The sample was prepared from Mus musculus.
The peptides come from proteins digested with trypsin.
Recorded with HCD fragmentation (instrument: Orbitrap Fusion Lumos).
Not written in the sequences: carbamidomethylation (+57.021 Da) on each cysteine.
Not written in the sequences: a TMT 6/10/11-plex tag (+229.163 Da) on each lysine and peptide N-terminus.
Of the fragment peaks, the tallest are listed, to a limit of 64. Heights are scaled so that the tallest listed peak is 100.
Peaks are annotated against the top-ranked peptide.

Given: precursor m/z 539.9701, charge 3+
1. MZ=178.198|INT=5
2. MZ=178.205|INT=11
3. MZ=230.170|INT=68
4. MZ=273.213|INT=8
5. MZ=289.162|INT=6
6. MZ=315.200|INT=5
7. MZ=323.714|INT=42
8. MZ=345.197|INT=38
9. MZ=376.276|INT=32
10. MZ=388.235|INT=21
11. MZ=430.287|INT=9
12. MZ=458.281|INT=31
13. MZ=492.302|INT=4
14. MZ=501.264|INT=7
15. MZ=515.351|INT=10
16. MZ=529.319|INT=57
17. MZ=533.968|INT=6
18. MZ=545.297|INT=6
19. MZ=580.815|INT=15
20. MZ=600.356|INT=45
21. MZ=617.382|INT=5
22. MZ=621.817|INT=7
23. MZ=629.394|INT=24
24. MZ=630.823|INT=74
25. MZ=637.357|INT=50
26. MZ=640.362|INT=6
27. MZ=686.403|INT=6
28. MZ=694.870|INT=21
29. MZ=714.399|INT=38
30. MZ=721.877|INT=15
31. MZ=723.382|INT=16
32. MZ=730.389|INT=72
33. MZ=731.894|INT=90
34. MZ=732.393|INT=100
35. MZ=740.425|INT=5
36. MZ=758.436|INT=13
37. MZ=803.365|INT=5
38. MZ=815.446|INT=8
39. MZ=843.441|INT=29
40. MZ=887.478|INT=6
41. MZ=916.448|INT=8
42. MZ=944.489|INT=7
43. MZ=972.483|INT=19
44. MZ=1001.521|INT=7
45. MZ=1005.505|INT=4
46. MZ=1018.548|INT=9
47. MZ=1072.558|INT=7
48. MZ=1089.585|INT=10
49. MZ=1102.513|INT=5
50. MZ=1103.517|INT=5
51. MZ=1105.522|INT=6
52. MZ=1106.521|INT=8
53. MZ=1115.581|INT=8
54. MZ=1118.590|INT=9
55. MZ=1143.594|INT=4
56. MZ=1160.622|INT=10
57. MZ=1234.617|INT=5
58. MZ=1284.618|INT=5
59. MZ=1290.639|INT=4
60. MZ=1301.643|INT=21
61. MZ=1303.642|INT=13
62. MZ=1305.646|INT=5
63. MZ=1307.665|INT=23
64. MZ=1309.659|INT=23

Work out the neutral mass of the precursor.
1616.888 Da, calculated as (m/z − 1.00728) × 3.

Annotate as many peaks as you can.
376.276 is y1, 323.714 is y3 2+, 388.235 is y4 2+, 1018.548 is y6, 1089.585 is y7, 545.297 is y7 2+, 1160.622 is y8, 580.815 is y8 2+, 637.357 is y9 2+, 345.197 is b1, 458.281 is b2, 529.319 is b3, 600.356 is b4, 714.399 is b5, 843.441 is b6, 972.483 is b7, 621.817 is b9 2+, 515.351 is y2-NH3, 629.394 is y3-NH3, 315.200 is y3-NH3 2+, 758.436 is y4-NH3, 887.478 is y5-NH3, 1001.521 is y6-NH3, 501.264 is y6-NH3 2+, 1072.558 is y7-NH3, 1143.594 is y8-NH3, 430.287 is a2, 686.403 is a5, 815.446 is a6, 944.489 is a7, 533.968 is prec-H2O 3+, 230.170 is cleaved tag

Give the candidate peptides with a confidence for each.
DIAANEENRK (confidence 0.99)

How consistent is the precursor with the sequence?
We calculate m/z 539.9702, so the error is -0.2 ppm.